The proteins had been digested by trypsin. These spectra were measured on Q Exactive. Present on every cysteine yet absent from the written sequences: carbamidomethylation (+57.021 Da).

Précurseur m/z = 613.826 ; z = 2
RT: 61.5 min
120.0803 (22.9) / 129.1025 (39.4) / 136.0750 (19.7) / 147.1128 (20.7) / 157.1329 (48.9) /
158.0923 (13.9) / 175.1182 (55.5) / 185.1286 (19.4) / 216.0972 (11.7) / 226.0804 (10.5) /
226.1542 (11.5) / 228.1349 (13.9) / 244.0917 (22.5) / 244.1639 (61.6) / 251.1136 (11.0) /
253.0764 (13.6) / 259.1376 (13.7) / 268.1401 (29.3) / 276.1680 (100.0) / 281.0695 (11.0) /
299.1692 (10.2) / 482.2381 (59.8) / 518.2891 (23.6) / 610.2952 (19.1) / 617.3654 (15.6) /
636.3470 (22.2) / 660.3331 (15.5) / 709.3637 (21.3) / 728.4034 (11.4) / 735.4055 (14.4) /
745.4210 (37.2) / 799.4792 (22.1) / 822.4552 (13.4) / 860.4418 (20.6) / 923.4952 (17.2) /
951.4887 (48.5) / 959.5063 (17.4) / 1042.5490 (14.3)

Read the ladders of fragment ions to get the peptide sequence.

For the precursor at m/z 613.826 in charge state 2+, the neutral mass is 1225.637 Da.

Series: y; read from: C-terminus; start: water plus a proton (19.018):
y1 175.1182: +156.1004 = R
y2 276.1680: +101.0498 = T
y4 518.2891: +242.1211 = a gap that may be E + L/I, or K + N, or N + Q (this step gives no order)
y5 617.3654: +99.0763 = V
y6 745.4210: +128.0556 = Q
y7 860.4418: +115.0208 = D
y8 959.5063: +99.0645 = V
Mass difference, last y ion to MH+: 267.14 = unidentified residues

The b series goes from the N-terminus, and its starting value is a proton (1.007):
b? 268.1401: +267.1328 = unidentified residues
b? 482.2381: +214.0980 = a gap that may be D + V (this step gives no order)
b? 610.2952: +128.0571 = Q
b? 709.3637: +99.0685 = V
b? 822.4552: +113.0915 = L/I
b? 951.4887: +129.0335 = E
Interval from the last b ion to the full peptide (MH+ less H2O): 257.15 = a gap that may be E + K, or R + T (this step gives no order)

The steps fix {267.1328}VDQVLETR, where a mass stands for residues that they leave open. L is written for L/I.

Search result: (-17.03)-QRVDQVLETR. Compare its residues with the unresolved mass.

(-17.03)-QR weighs 267.133, for the gap of 267.1328.
Whole peptide: calculated 1225.641 Da, measured 1225.637.

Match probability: 99%
Ions assigned:
| m/z | ion |
|---|---|
| 276.1680 | y2 |
| 482.2381 | b4 |
| 175.1182 | y1 |
| 951.4887 | b8 |
| 745.4210 | y6 |
| 268.1401 | b2 |
| 518.2891 | y4 |
| 244.0917 | int(DQ) |
| 709.3637 | b6 |
| 860.4418 | y7 |
| 610.2952 | b5 |
| 959.5063 | y8 |
| 923.4952 | a8 |
| 617.3654 | y5 |
| 228.1349 | int(QV) |
| 158.0923 | y1-NH3 |
| 259.1376 | y2-NH3 |
| 822.4552 | b7 |
| 216.0972 | int(DQ-CO) |
| 728.4034 | y6-NH3 |
| 251.1136 | b2-NH3 |